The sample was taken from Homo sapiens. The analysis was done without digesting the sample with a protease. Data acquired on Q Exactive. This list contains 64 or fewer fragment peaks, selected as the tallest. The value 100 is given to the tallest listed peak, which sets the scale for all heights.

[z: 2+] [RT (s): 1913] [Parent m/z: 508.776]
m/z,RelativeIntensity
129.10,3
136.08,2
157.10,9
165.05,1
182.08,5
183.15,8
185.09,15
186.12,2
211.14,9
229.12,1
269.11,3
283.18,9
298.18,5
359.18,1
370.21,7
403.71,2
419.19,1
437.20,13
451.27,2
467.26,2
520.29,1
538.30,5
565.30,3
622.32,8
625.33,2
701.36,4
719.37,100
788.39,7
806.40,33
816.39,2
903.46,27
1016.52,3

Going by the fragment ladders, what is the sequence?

In neutral form, the 2+ precursor at m/z 508.776 has a mass of 1015.537 Da.

y series read C-terminus first; origin at water plus a proton (19.018):
y1 182.08: +163.06 = Y
y2 269.11: +87.03 = S
y4 437.20: +168.09 = perhaps A + P (order unknown)
y5 565.30: +128.10 = K
y6 622.32: +57.02 = G
y7 719.37: +97.05 = P
y8 806.40: +87.03 = S
y9 903.46: +97.06 = P
Difference between MH+ and the last y ion: 113.08 = L/I

b series from the N-terminal end, starting value H+ (1.007):
b2 211.14: +210.13 = perhaps L/I + P (order unknown)
b3 298.18: +87.04 = S

The steps fix LPSPGK(168.09 Da)SY, where a mass stands for residues that they leave open. I and L are not distinguished.

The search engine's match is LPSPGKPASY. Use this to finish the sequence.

PA accounts for the 168.09 gap (calc. 168.090).
Total: 1015.534 Da calculated, 1015.537 Da from the precursor.

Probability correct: 99%
Peak labels: [(136.08, "immonium Y"), (157.10, "int(PS-CO)"), (182.08, "y1"), (183.15, "a2"), (185.09, "int(PS)"), (186.12, "int(GK)"), (211.14, "b2"), (269.11, "y2"), (283.18, "int(PGK)"), (298.18, "b3"), (370.21, "int(SPGK)"), (403.71, "y8^2"), (419.19, "y4-H2O"), (437.20, "y4"), (451.27, "int(PGKPA)"), (467.26, "int(PSPGK)"), (538.30, "int(PGKPAS)"), (565.30, "y5"), (622.32, "y6"), (701.36, "y7-H2O"), (719.37, "y7"), (788.39, "y8-H2O"), (806.40, "y8"), (903.46, "y9")]